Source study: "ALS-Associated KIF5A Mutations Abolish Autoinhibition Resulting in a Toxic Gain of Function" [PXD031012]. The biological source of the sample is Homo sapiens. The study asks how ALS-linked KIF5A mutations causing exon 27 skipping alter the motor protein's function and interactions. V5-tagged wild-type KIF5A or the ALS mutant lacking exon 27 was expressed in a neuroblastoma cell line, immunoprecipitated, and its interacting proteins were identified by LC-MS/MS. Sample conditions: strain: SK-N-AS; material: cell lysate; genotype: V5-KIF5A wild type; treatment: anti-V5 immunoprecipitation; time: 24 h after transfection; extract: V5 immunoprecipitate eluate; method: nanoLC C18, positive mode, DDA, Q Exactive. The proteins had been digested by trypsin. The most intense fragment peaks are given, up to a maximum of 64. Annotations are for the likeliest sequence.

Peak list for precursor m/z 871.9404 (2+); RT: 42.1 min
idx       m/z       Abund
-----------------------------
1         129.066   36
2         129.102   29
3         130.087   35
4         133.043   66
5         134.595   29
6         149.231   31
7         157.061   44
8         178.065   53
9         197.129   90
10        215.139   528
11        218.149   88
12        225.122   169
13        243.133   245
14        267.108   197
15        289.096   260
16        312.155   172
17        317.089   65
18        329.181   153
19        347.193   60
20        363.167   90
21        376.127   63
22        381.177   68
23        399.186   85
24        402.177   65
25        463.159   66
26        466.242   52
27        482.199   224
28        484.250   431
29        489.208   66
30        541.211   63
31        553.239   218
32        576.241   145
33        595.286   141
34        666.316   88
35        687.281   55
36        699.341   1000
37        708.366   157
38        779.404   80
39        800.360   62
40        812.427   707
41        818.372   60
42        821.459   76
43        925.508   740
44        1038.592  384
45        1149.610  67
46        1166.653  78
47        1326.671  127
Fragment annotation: y1-H2O (129.10), y1-NH3 (130.09), immonium C(cam) (133.04), a2 (215.14), y2 (218.15), b2-H2O (225.12), b2 (243.13), int. HE (267.11), int. C[Carbamidomethyl]Q (289.10), b3-H2O (312.16), y3-H2O (329.18), y3 (347.19), int. SC[Carbamidomethyl]Q (376.13), b4-H2O (399.19), int. C[Carbamidomethyl]QL (402.18), int. SSC[Carbamidomethyl]Q (463.16), y4-H2O (466.24), int. SQHE (482.20), y4 (484.25), y5-NH3 (595.29), b6-H2O (687.28), y6 (699.34), b7-H2O (800.36), y7 (812.43), b7 (818.37), y8 (925.51), y9 (1038.59), y10 (1166.65), y11 (1326.67)
Best match: ELSSC[Carbamidomethyl]QLLISQHEAK (confidence 0.99)
Molecular formula: C73H123N21O26S
Precursor error: -0.4 ppm
Share of listed intensity explained: 81%
Bond coverage: 10 of 14
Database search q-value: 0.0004
Observed mass: 1741.866 Da
Residues the ladder does not order: E1-L2, S10-Q11, A14-K15